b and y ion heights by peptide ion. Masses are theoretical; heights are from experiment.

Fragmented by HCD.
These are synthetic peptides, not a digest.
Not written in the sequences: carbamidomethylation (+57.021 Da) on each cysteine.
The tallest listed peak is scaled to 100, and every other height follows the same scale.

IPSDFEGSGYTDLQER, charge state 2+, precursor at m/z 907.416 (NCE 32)
175.119	20	y1
211.144	15	b2
298.176	6	b3
304.162	9	y2
413.203	14	b4
432.220	10	y3
545.304	49	y4
560.271	6	b5
660.331	13	y5
689.314	8	b6
761.379	22	y6
833.368	5	b8
850.874	33	y15^2
924.442	13	y7
981.464	44	y8
1068.496	26	y9
1125.517	100	y10
1254.560	58	y11
1401.628	24	y12
1516.655	16	y13
1603.687	35	y14
1700.740	7	y15

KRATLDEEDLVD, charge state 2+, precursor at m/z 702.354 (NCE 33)
233.113	16	y2
285.203	2	b2
343.203	4	b6^2
407.725	3	b7^2
472.246	8	b8^2
529.759	100	b9^2
570.372	5	b5
586.301	38	b10^2
635.836	9	b11^2
685.399	15	b6
814.442	6	b7
943.484	7	b8
1058.511	45	b9
1171.595	22	b10

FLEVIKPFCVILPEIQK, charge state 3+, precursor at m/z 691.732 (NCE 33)
147.113	11	y1
261.160	55	b2
275.171	15	y2
307.679	8	y5^2
388.255	13	y3
390.202	24	b3
470.297	2	y8^2
489.271	13	b4
517.298	4	y4
602.355	7	b5
614.351	100	y5
672.373	13	y11^2
727.435	37	y6
736.421	21	y12^2
792.963	6	y13^2
840.519	24	y7
842.497	10	y14^2
907.018	20	y15^2
939.587	9	y8
964.042	2	b16^2
1099.618	4	y9
1134.602	5	b9
1233.670	8	b10
1246.686	1	y10
1343.739	33	y11
1471.834	3	y12

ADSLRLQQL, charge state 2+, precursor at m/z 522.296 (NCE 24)
132.102	14	y1
187.071	33	b2
260.160	36	y2
274.103	11	b3
387.187	2	b4
388.219	6	y3
392.719	15	b7^2
429.264	10	y7^2
456.749	70	b8^2
486.777	2	y8^2
501.303	6	y4
543.289	23	b5
656.373	24	b6
657.404	22	y5
770.488	11	y6
784.431	100	b7
857.520	39	y7
912.490	35	b8
972.547	5	y8

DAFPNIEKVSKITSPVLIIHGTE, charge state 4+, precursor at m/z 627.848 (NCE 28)
148.060	22	y1
187.071	34	b2
249.108	9	y2
306.130	1	y3
334.140	20	b3
335.182	7	y6^2
391.724	11	y7^2
443.188	15	y4
489.785	16	y9^2
510.944	1	b14^3
533.301	3	y10^2
543.294	9	b15^3
556.273	27	y5
658.320	3	b6
669.357	33	y6
693.400	4	y19^3
722.396	2	b13^2
725.751	100	y20^3
765.912	15	b14^2
774.774	75	y21^3
782.441	47	y7
787.777	3	b22^3
814.438	2	b15^2
863.972	18	b16^2
881.509	3	y8
920.514	5	b17^2
978.562	7	y9
982.575	2	y18^2
1065.594	3	y10
1166.642	2	y11

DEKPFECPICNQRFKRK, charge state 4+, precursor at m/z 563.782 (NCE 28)
147.113	4	y1
245.077	6	b2
373.172	2	b3
373.671	5	b6^2
449.587	20	y10^3
453.687	4	b7^2
488.794	1	y7^2
502.931	8	y11^3
568.809	22	y8^2
617.293	4	b5
625.351	10	y9^2
627.319	11	y14^3
670.017	11	y15^3
673.877	100	y10^2
746.336	15	b6
753.893	9	y11^2
818.414	2	y12^2
891.948	1	y13^2
906.366	5	b7
940.475	1	y14^2

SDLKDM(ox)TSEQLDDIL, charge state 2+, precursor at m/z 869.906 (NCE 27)
132.102	9	y1
203.066	22	b2
245.186	47	y2
316.150	31	b3
360.213	3	y3
444.245	10	b4
447.697	3	b8^2
475.240	4	y4
512.219	14	b9^2
559.272	23	b5
576.248	73	b10^2
588.324	4	y5
632.790	46	b11^2
690.303	31	b12^2
706.308	36	b6
747.817	100	b13^2
804.359	16	b14^2
807.355	43	b7
894.387	23	b8
932.457	2	y8
1023.430	51	b9
1151.489	70	b10
1264.573	25	b11
1379.599	20	b12
1423.662	4	y12
1494.626	82	b13

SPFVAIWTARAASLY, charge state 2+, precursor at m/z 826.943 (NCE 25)
182.081	35	y1
185.092	10	b2
295.165	70	y2
332.160	67	b3
382.197	25	y3
431.229	67	b4
502.266	73	b5
524.271	5	y5
565.311	11	b10^2
600.830	16	b11^2
615.350	63	b6
636.348	31	b12^2
679.864	68	b13^2
680.373	38	y6
734.901	4	y13^2
736.406	59	b14^2
751.410	26	y7
783.427	4	y14^2
801.429	20	b7
852.457	48	y8
902.477	13	b8
973.514	5	b9
1038.537	100	y9
1129.615	14	b10
1151.621	47	y10
1200.652	11	b11
1222.658	60	y11
1271.690	32	b12
1321.726	15	y12
1358.722	48	b13
1468.795	5	y13
1471.806	7	b14

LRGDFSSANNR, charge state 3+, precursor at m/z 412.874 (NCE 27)
175.119	18	y1
237.625	7	y4^2
270.192	4	b2
289.162	19	y2
338.674	9	b6^2
403.205	93	y3
442.241	81	b4
474.242	82	y4
561.274	100	y5
562.266	22	y10^2
589.309	71	b5
648.306	17	y6
676.341	28	b6
763.373	16	b7